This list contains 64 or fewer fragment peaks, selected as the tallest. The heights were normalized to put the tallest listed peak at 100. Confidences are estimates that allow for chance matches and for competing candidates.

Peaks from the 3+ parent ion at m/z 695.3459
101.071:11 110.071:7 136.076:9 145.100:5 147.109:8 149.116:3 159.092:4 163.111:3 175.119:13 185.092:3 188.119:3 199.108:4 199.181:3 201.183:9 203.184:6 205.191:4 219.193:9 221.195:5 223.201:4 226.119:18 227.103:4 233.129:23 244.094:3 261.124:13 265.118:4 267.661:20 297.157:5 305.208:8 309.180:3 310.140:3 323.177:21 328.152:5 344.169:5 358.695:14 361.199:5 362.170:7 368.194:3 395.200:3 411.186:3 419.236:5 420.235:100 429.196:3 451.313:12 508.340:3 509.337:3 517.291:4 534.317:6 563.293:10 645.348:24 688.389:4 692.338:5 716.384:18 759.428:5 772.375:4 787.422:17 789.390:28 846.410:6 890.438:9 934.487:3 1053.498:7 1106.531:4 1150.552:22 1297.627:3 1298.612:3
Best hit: [iTRAQ8plex]-DPQAAFPYTPETTWR, 0.99
Measured neutral mass: 2083.016 Da
Explained peaks:
175.119  y1+
361.199  y2+
563.293  y4+
692.338  y5+
789.390  y6+
395.200  y6++
890.438  y7+
1053.498  y8+
1150.552  y9+
1297.627  y10+
420.235  b1+
517.291  b2+
645.348  b3+
716.384  b4+
787.422  b5+
934.487  b6+
344.169  y2-NH3+
772.375  y6-NH3+
688.389  a4+
759.428  a5+
199.108  internal TP
226.119  internal PQ
227.103  internal PE
233.129  internal PY-CO
261.124  internal PY
265.118  internal YT
297.157  internal PQA
310.140  internal TPE-H2O
328.152  internal TPE
362.170  internal PYT
368.194  internal PQAA
429.196  internal TPET
101.071  imm(Q)
136.076  imm(Y)
159.092  imm(W)

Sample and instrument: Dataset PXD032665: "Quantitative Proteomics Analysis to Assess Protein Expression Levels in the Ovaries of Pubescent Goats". The sample was prepared from Capra hircus. Conditions of this sample: strain: Anhui white goat; material: ovary; itraq mix: prepubertal and pubertal ovaries. Enzymatic digestion was performed using trypsin. These spectra were measured on Q Exactive HF.